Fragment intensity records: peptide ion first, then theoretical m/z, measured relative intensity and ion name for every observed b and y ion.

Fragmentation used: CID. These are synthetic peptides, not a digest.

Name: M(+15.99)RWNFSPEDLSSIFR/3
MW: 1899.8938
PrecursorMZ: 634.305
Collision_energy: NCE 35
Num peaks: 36
245.6152 3 b3++
261.6554 8 y4++
302.6367 2 b4++
304.1438 2 b2
305.1714 2 y5++
322.1874 14 y2
361.7134 2 y6++
376.1709 15 b5++
419.6869 41 b6++
435.2714 15 y3
468.2133 5 b7++
483.7482 3 y8++
490.2231 4 b3
522.3035 33 y4
532.2745 100 y9++
575.7906 19 y10++
590.2480 36 b9++
604.2661 14 b4
609.3355 48 y5
646.7900 27 b10++
649.3248 3 y11++
690.3061 42 b11++
706.3463 4 y12++
722.4196 8 y6
733.8221 9 b12++
751.3344 17 b5
790.3641 20 b13++
799.3859 2 y13++
837.4465 12 y7
838.3665 56 b6
863.8983 10 b14++
966.4891 4 y8
1063.5419 34 y9
1064.4618 19 b8
1150.5739 5 y10
1179.4888 3 b9

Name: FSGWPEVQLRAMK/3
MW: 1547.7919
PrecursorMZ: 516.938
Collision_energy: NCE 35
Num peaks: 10
235.1077 8 b2
423.2549 2 y7++
478.2085 9 b4
487.7762 2 y8++
505.2915 4 y4
536.3026 45 y9++
618.3755 4 y5
629.3423 9 y10++
657.8530 100 y11++
701.8505 33 b12++

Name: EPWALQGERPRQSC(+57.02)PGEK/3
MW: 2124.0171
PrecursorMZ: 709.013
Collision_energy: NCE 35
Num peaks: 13
430.2296 18 y4
529.7560 18 y9++
607.8066 91 y10++
660.8440 9 b11++
677.2923 9 y6
700.8386 27 y12++
764.8679 27 y13++
821.4099 45 y14++
848.4047 9 b14++
856.9285 45 y15++
925.4418 9 b16++
949.9681 45 y16++
989.9631 100 b17++

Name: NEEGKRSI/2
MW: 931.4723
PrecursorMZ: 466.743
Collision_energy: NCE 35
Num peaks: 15
219.1339 5 y2
244.0928 29 b2
280.6794 4 y5++
345.2007 20 y6++
357.6801 7 b6++
373.1354 20 b3
375.2350 27 y3
401.1961 38 b7++
409.7220 100 y7++
430.1569 2 b4
503.3300 7 y4
558.2518 4 b5
560.3515 64 y5
689.3940 71 y6
714.3529 4 b6

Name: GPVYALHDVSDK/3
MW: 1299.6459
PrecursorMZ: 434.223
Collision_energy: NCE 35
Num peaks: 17
155.0815 10 b2
254.1499 7 b3
349.1718 1 y3
350.6667 6 y6++
369.7003 2 b7++
407.2087 5 y7++
417.2133 3 b4
427.2138 2 b8++
442.7273 11 y8++
448.2402 2 y4
488.2504 2 b5
524.2589 100 y9++
563.2672 3 y5
573.7931 97 y10++
577.7775 3 b11++
601.3344 2 b6
700.3260 2 y6

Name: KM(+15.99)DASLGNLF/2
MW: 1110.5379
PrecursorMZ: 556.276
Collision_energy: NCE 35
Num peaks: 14
166.0863 5 y1
279.1703 10 y2
391.1646 1 b3
417.1947 8 b8++
450.2347 11 y4
462.2017 9 b4
473.7368 100 b9++
549.2337 7 b5
563.3188 1 y5
650.3508 4 y6
662.3178 18 b6
719.3392 4 b7
833.3822 24 b8
946.4662 26 b9

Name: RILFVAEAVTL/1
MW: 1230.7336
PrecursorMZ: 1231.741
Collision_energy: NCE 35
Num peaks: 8
530.3449 5 b4
532.2977 2 y5
629.4133 9 b5
700.4504 14 b6
829.4930 100 b7
900.5302 15 b8
999.5986 25 b9
1100.6462 26 b10

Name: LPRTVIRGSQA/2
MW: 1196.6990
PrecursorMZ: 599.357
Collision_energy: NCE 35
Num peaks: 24
211.1441 1 b2
218.1135 4 y2
284.1843 1 b5++
305.1456 1 y3
362.1670 2 y4
365.7140 2 y7++
367.2452 13 b3
416.2378 2 y8++
418.7769 34 b7++
447.2876 6 b8++
468.2929 11 b4
490.8036 25 b9++
494.2883 57 y9++
518.2681 14 y5
542.8147 36 y10++
554.8329 100 b10++
567.3613 26 b5
631.3522 12 y6
680.4454 31 b6
730.4206 18 y7
831.4683 63 y8
836.5465 2 b7
980.6000 2 b9
987.5694 2 y9

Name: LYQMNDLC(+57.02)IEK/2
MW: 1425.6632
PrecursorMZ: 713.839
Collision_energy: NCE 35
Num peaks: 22
276.1554 12 y2
277.1547 16 b2
389.2395 15 y3
405.2133 34 b3
446.2157 4 y7++
511.7359 2 y8++
536.2537 10 b4
549.2701 55 y4
575.7652 100 y9++
650.2966 12 b5
657.2969 30 y10++
662.3542 32 y5
765.3236 12 b6
777.3811 27 y6
878.4077 14 b7
891.4241 63 y7
1022.4645 99 y8
1038.4384 8 b8
1150.5231 47 y9
1151.5223 36 b9
1280.5649 18 b10
1313.5864 1 y10